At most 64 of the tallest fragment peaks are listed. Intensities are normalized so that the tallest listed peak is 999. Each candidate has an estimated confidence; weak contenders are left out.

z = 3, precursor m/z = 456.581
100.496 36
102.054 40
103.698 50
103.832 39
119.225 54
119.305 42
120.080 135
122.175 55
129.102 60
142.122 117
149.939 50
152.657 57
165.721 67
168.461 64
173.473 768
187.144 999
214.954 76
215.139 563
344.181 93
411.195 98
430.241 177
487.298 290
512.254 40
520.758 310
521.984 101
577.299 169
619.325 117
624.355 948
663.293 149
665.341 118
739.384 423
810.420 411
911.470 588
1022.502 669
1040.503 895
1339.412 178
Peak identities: Imm-E at 102.054, a2 at 187.144, b2 at 215.139, int TIE at 344.181, y4 at 487.298, y9++ at 520.758, y10++ at 577.299, y5 at 624.355, y6 at 739.384, y7 at 810.420, y8 at 911.470, y9-H2O at 1022.502, y9 at 1040.503
Ranking:
1. ITIETADHARLQ	99%
Modifications: none
Calculated mass: 1366.7205 Da
Share of listed intensity explained: 71%
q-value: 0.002
Protein's organism: Homo sapiens

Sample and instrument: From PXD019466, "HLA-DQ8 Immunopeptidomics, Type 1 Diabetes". The sample under study is from Homo sapiens. These are peptides measured without any protease digest. Instrument = Orbitrap Fusion.